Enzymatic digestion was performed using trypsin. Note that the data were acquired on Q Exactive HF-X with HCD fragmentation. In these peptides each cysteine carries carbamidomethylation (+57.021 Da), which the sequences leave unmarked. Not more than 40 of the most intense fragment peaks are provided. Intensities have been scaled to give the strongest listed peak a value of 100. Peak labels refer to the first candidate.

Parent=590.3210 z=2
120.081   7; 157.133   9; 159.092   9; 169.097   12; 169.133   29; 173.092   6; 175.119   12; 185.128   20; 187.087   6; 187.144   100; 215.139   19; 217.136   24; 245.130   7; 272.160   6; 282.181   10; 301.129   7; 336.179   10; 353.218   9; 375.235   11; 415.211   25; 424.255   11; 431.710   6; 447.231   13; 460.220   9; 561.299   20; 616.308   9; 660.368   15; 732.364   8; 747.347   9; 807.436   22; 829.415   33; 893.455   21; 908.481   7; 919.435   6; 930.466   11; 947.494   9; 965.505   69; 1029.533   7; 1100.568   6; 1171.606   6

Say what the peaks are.
- 175.119: y1
- 375.235: y3
- 561.299: y5
- 660.368: y6
- 807.436: y7
- 908.481: y8
- 965.505: y9
- 215.139: b2
- 272.160: b3
- 947.494: y9-H2O
- 187.144: a2
- 120.081: imm. F

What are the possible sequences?
TIGTFVADTVR (confident, 99%)

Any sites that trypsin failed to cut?
No, none.

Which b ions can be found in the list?
b2 and b3.

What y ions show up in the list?
y1, y3, y5, y6, y7, y8 and y9.